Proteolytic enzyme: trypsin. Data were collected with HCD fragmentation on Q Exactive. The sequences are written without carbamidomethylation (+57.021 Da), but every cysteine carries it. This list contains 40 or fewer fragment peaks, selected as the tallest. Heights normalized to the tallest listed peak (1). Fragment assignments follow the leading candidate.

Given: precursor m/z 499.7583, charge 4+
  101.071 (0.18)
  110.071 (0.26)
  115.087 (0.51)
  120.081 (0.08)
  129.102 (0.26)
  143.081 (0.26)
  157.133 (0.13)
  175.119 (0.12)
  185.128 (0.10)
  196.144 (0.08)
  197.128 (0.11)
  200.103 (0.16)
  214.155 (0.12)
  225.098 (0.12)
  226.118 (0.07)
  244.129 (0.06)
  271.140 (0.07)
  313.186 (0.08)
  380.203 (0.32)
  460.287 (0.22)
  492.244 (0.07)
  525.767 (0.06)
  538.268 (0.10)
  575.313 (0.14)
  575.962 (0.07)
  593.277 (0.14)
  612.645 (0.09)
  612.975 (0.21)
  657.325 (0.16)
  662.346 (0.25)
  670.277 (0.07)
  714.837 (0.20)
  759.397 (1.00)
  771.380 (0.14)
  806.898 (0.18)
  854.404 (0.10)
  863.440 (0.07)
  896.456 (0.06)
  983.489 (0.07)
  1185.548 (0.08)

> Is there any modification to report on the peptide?
Modifications to report: none.

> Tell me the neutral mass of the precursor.
1995.004 Da [(m/z − 1.00728) × 4].

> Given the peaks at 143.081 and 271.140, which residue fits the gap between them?
The two peaks differ by 128.059; this matches glutamine (Q), residue mass 128.059.

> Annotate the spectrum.
- 175.119: y1 +R
- 460.287: y4 +ALT
- 575.313: y5 +D
- 662.346: y6 +S
- 759.397: y7 +P
- 380.203: y7 2+
- 896.456: y8 +H
- 983.489: y9 +S
- 492.244: y9 2+
- 1185.548: y11 +SD
- 593.277: y11 2+
- 657.325: y12 2+ +K
- 714.837: y13 2+ +D
- 771.380: y14 2+ +L
- 806.898: y15 2+ +A
- 538.268: y15 3+
- 863.440: y16 2+ +L
- 575.962: y16 3+
- 143.081: b2 +AA
- 271.140: b3 +Q
- 115.087: a2
- 157.133: int LA-CO
- 185.128: int LA
- 200.103: int AQ
- 225.098: int SH
- 244.129: int DK
- 313.186: int AQL
- 101.071: immonium Q
- 110.071: immonium H

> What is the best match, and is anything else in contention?
1) AAQLALDKSDSHPSDALTR, probability 99%

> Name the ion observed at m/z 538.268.
Ion: y15 3+. m/z: 538.268. Corresponds to the last 15 residues (ALDKSDSHPSDALTR), charge 3+.

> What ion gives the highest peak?
The m/z 759.397 peak is y7, meaning the last 7 residues (PSDALTR), charge 1+.